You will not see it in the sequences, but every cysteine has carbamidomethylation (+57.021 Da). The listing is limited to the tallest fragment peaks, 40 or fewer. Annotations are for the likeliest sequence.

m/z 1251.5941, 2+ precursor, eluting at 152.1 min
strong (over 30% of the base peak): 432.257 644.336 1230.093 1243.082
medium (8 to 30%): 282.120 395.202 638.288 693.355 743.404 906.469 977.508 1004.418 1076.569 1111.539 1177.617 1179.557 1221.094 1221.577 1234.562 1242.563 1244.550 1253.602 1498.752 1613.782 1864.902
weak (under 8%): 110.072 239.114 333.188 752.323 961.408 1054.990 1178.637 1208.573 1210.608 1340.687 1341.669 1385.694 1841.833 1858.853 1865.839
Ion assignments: [(333.19, "y3"), (432.26, "y4"), (644.34, "y6"), (743.40, "y7"), (906.47, "y8"), (977.51, "y9"), (1076.57, "y10"), (1177.62, "y11"), (1340.69, "y12"), (1498.75, "y14"), (1613.78, "y15"), (1864.90, "y17"), (1179.56, "y21²⁺"), (282.12, "b2"), (395.20, "b3"), (638.29, "b5"), (752.32, "b6"), (1004.42, "b8"), (1858.85, "b16"), (1243.08, "precursor-NH3²⁺"), (110.07, "H immonium")]
Sequence: [Carbamyl]-THIQDNHDGTYTVAYVPDVTGR 99%
Modified residues: carbamylation on the N-terminus | Molecular formula: C107H160N32O38 | Share of listed intensity explained: 66% | Species: Homo sapiens | Residues whose order the peaks leave open: Q4-D5, G9-T10, P17-D18, T20-R22

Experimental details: Source organism: Homo sapiens. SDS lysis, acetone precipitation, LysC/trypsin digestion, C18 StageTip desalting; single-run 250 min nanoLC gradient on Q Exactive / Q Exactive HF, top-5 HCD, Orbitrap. Proteins were subjected to digestion with trypsin. The peptide ions were fragmented by HCD.